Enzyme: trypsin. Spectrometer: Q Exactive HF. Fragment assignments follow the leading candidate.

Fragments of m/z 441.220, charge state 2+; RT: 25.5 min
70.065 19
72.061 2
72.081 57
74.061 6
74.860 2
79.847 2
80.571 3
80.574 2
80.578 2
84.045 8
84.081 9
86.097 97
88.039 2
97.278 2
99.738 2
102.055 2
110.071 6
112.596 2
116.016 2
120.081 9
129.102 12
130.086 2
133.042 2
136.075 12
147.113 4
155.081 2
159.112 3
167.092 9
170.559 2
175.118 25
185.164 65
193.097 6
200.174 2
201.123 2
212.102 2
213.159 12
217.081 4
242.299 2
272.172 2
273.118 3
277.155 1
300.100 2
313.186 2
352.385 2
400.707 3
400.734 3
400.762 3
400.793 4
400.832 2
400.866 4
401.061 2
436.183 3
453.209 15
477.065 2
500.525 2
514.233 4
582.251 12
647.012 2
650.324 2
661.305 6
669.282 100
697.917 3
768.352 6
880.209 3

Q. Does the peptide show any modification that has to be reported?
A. Negative.

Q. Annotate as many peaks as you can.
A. y1 175.118, y3 453.209, y4 582.251, y5 669.282, y6 768.352, b2 213.159, y2-NH3 273.118, y3-NH3 436.183, a2 185.164, internal SE 217.081, Imm-V 72.081, Imm-E-H2O 84.045, Imm-L/I 86.097, Imm-D 88.039, Imm-E 102.055, Imm-Y 136.075

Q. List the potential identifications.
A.
- LVSEYDR, very high, 99%

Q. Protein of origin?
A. MICOS complex subunit MIC19 (A0A3Q0KFK5), residues 134 to 140.

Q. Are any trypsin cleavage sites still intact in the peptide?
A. It has none.

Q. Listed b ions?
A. b2.

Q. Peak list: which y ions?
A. y1, y3, y4, y5 and y6.